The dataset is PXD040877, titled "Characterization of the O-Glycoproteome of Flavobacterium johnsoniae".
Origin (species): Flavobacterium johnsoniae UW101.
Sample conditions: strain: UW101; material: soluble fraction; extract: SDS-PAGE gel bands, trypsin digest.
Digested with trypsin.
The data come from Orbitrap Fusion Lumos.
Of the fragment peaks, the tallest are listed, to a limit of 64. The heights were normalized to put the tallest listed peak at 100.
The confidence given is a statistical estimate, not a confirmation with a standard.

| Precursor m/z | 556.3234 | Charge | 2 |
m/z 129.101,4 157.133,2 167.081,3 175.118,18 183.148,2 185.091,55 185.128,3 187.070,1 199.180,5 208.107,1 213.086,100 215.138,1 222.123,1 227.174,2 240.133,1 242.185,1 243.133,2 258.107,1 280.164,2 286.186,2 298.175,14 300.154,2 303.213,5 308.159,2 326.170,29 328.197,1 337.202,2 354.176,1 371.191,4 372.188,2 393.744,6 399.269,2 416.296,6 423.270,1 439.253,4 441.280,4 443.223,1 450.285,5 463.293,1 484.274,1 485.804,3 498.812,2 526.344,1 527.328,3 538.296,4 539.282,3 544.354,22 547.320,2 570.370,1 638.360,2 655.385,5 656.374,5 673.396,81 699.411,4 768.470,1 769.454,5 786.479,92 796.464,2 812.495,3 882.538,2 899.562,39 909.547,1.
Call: [Delta:H(2)C(2)]-DALIEQLKR
Estimated confidence: 85%
Alternatives: other [15%]
Monoisotopic mass: 1110.6397 Da | Intensity explained: 92% | Bond coverage: 8 of 8 | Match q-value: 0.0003 | Protein match: Saccharopine dehydrogenase [NAD(+), L-lysine-forming] (Fjoh_4787, A5FAH7) | Residues: 164-172 | Precursor neutral mass: 1110.632 Da
Assignments:
y1	175.118
y2	303.213
y3	416.296
y4	544.354
y5	673.396
y5²⁺	337.202
y6	786.479
y6²⁺	393.744
y7	899.562
y7²⁺	450.285
y8²⁺	485.804
b2	213.086
b3	326.170
b4	439.253
y2-NH3	286.186
y3-NH3	399.269
y4-H2O	526.344
y4-NH3	527.328
y5-H2O	655.385
y5-NH3	656.374
y5-H2O²⁺	328.197
y6-H2O	768.470
y6-NH3	769.454
y7-NH3	882.538
y7-H2O²⁺	441.280
b3-H2O	308.159
a2	185.091
a3	298.175
prec-H2O²⁺	547.320
int AL-CO	157.133
int AL	185.128
int LI-CO	199.180
int IE-CO	215.138
int LI	227.174
int LK	242.185
int IE	243.133
int EQ	258.107
int IEQ	371.191
int LIEQ	484.274